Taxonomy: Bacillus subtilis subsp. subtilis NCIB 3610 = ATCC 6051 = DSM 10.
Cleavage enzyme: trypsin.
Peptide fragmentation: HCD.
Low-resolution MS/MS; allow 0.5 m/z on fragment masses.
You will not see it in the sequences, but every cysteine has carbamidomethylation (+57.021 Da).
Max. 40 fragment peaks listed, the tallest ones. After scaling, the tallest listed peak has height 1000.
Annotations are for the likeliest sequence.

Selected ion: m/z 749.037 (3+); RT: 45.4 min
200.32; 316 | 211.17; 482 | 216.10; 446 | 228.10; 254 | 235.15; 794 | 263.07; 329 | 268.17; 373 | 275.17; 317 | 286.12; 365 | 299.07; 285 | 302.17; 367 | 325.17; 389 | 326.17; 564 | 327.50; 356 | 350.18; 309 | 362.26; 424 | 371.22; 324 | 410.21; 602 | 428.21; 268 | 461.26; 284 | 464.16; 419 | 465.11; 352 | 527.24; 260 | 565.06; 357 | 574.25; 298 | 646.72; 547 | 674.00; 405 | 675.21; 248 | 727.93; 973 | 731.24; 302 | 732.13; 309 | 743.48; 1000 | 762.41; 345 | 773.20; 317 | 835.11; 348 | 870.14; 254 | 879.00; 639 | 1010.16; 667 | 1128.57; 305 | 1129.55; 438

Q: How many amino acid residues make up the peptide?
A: Its length is 19 residues.

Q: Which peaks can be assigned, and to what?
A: 275.17 = y2 +KK | 362.26 = y3 +S | 461.26 = y4 +V | 574.25 = y5 +I | 1128.57 = y10 | 565.06 = y10^2+ | 646.72 = y11^2+ +Y | 727.93 = y12^2+ +Y | 835.11 = y14^2+ +DV | 228.10 = b2 +QV

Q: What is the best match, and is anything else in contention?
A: {"QVDFSDVYYTANHMIVSKK": 0.99}